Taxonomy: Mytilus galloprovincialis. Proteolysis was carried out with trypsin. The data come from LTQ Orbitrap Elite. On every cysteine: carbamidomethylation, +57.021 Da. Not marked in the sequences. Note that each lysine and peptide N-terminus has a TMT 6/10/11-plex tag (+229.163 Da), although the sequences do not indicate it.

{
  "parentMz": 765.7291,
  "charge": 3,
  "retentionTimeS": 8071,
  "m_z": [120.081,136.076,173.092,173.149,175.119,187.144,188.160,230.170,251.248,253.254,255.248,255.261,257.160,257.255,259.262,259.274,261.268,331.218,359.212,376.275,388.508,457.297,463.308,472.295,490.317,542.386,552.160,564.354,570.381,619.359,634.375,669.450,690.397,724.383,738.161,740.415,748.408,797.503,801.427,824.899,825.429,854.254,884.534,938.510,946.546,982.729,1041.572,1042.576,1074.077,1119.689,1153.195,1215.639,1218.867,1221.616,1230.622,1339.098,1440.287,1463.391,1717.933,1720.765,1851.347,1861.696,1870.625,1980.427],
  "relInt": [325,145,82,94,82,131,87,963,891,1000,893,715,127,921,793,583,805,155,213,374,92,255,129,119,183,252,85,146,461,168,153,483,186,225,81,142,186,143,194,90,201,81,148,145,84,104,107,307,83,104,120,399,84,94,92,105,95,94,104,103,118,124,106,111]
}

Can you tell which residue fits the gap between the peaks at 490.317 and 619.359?
Measured gap 129.042 versus residue mass 129.043: a match to glutamate (E).

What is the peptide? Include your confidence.
LNIVQSESDMMQAENK
Conf.: 0.99

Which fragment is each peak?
[(230.17, "whole tag"), (376.28, "y(1)"), (457.30, "b(2)"), (490.32, "y(2)"), (542.39, "a(3)"), (570.38, "b(3)"), (619.36, "y(3)"), (669.45, "b(4)"), (690.40, "y(4)"), (797.50, "b(5)"), (801.43, "y(5)-NH3"), (884.53, "b(6)"), (1215.64, "b(9)")]

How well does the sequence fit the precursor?
theoretical_mz=765.7290; error=+0.1 ppm.

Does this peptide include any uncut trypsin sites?
Missed cleavages: none.

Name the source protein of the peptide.
NADH dehydrogenase (Ubiquinone) 1 alpha subcomplex subunit 5 (MGAL_10B064617, A0A8B6FVU5), residues 69 to 84.

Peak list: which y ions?
y1, y2, y3 and y4.